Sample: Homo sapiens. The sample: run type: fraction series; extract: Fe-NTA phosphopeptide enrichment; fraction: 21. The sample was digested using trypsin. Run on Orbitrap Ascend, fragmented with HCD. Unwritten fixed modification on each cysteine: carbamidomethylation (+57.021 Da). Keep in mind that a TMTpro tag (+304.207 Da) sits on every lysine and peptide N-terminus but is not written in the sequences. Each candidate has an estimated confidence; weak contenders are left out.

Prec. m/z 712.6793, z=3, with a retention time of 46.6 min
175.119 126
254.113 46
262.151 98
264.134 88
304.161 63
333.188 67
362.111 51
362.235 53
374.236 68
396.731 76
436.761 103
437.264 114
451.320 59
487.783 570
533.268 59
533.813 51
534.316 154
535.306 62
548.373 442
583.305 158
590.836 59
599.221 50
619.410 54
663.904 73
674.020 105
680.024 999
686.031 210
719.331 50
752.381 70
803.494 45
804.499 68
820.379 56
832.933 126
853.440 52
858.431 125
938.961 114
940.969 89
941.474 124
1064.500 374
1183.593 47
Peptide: TETRLS[+79.9663]PFTGEAEASR (very high, 99%)
Mods: phosphorylation on S6 | Explained intensity: 49% | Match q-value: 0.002 | Stretches of unproven order: T1-E2, T3-R4, L5-S6, P7-F8, G10-E11, A12-E13
Ions assigned: 175.119 -> y1, 262.151 -> y2, 333.188 -> y3, 396.731 -> b4(2+), 487.783 -> b6-H3PO4(2+), 533.268 -> y5, 535.306 -> b2, 680.024 -> p-H3PO4(3+), 719.331 -> y7, 752.381 -> y14-H3PO4(2+), 820.379 -> y8, 853.440 -> b13-H3PO4(2+), 1064.500 -> y10